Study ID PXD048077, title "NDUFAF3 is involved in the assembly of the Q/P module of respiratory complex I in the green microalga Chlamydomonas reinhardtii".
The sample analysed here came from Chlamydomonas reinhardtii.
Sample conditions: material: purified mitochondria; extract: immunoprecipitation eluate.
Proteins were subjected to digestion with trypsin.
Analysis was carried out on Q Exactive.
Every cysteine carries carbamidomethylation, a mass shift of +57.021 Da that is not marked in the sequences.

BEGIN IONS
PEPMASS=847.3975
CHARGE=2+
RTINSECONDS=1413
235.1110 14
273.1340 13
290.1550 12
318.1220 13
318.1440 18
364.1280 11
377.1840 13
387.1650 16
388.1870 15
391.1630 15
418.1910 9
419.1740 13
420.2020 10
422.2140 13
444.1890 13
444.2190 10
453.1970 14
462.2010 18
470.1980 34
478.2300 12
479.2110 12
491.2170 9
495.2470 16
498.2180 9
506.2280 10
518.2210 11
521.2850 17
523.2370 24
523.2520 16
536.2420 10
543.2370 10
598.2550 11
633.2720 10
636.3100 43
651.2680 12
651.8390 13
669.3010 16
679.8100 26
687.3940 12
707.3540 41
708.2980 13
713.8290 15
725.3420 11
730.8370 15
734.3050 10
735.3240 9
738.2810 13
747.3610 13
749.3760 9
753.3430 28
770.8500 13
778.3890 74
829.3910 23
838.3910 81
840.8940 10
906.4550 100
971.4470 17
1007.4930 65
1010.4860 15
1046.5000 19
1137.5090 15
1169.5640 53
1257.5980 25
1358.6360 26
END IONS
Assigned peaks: 523.2370 y4 | 636.3100 y5 | 707.3540 y6 | 778.3890 y7 | 906.4550 y8 | 1007.4930 y9 | 1257.5980 y11 | 1358.6360 y12 | 679.8100 y12++ | 235.1110 b2 | 318.1220 y2-NH3 | 418.1910 y3-H2O | 419.1740 y3-NH3 | 495.2470 y9-H2O++ | 318.1440 b3-H2O | 506.2280 b5-H2O | 669.3010 b6-H2O | 838.3910 precursor-H2O++ | 453.1970 YTTS internal | 462.2010 LSTC internal
Interpretation: AYTTSYTQAALSTCR (confident, 99%)
Chemical formula: C71H112N20O26S; Calculated monoisotopic mass: 1692.7777 Da; Matched intensity: 50%; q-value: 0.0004; Organism: Chlamydomonas reinhardtii; Observed mass: 1692.780 Da